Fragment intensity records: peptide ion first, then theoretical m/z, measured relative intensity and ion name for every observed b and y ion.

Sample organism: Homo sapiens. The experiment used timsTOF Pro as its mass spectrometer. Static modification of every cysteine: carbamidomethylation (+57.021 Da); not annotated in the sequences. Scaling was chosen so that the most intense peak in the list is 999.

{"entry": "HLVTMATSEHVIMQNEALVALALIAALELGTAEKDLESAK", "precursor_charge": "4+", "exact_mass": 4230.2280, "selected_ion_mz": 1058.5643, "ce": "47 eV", "ms2": [[725.863, 999, "b13²⁺"], [603.800, 714, "b11²⁺"], [547.309, 666, "y5"], [1513.328, 648, "y29²⁺"], [1053.030, 606, "b19²⁺"], [823.436, 535, "y16²⁺"], [1113.633, 518, "y22²⁺"], [911.435, 505, "b16²⁺"], [789.892, 488, "b14²⁺"], [1148.579, 476, "y11"], [972.038, 470, "y19²⁺"], [451.266, 446, "b4"], [919.473, 339, "y8"], [990.510, 309, "y9"]]}

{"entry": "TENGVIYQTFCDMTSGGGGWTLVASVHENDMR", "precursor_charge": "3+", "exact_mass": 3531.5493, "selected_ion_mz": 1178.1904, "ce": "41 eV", "ms2": [[529.738, 999, "y9²⁺"], [664.272, 999, "y5"], [614.314, 839, "b6"], [807.888, 831, "y14²⁺"], [501.230, 807, "b5"], [1006.484, 719, "b9"], [905.436, 687, "b8"], [987.460, 687, "y19²⁺"], [535.229, 639, "y4"], [1557.748, 567, "y13"], [1153.552, 512, "b10"], [987.431, 360, "y8"], [1264.044, 72, "y23²⁺"]]}

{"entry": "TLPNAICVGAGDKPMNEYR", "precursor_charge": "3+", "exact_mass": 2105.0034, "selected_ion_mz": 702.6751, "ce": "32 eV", "ms2": [[590.774, 999, "y10²⁺"], [619.285, 844, "y11²⁺"], [497.272, 792, "b5"], [748.835, 758, "y13²⁺"], [897.917, 672, "y16²⁺"], [469.232, 660, "y7²⁺"], [840.895, 557, "y15²⁺"], [946.443, 488, "y17²⁺"], [937.456, 385, "y7"], [809.361, 316, "y6"], [1237.563, 293, "y11"], [1052.483, 207, "y8"]]}

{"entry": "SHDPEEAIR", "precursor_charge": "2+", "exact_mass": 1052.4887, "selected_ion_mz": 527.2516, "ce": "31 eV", "ms2": [[829.405, 999, "y7"], [714.378, 965, "y6"], [340.125, 758, "b3"], [225.098, 570, "b2"], [617.325, 496, "y5"], [566.221, 449, "b5"], [488.283, 261, "y4"]]}

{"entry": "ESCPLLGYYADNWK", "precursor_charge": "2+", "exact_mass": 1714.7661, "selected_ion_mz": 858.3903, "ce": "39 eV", "ms2": [[562.262, 999, "y4"], [796.362, 781, "y6"], [1016.447, 730, "y8"], [920.418, 705, "b8"], [1339.668, 672, "y11"], [377.113, 638, "b3"], [633.299, 470, "y5"], [1242.615, 470, "y10"], [959.426, 411, "y7"]]}